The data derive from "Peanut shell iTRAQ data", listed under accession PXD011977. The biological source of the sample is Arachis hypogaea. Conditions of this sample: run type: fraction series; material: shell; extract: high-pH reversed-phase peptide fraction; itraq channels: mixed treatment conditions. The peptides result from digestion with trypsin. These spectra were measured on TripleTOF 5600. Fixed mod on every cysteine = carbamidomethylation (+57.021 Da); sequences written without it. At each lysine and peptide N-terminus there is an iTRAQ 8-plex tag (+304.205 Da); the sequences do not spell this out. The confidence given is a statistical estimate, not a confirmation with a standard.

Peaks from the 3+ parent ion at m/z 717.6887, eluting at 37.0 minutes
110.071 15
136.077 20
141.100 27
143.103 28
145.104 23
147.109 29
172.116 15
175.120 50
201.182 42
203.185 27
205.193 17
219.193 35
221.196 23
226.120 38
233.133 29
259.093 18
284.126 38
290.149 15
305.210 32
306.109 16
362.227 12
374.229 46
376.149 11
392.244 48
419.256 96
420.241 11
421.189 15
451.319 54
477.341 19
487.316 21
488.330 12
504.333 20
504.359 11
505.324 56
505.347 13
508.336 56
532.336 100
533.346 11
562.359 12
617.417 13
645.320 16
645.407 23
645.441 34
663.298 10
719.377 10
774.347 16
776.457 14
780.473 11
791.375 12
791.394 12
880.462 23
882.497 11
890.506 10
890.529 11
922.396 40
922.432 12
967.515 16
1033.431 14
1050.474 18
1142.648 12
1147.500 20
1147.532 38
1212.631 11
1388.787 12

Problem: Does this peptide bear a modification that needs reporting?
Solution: No reportable modification.

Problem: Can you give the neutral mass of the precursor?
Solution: 2150.044 Da, the result of (m/z minus 1.00728) times 3.

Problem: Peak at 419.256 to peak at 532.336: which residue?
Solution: Difference 113.080, in line with leucine or isoleucine (L/I) (residue mass 113.084).

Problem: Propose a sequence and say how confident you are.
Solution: NLIMNNPQMQELMDR
Estimated confidence: 99%

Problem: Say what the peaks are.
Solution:
175.120 → y1
290.149 → y2
419.256 → b1
421.189 → y3
532.336 → b2
617.417 → a3
774.347 → y6-17
776.457 → b4
791.375 → y6
890.506 → b5
922.396 → y7
1033.431 → y8-17
1050.474 → y8
1147.532 → y9
1212.631 → b8-17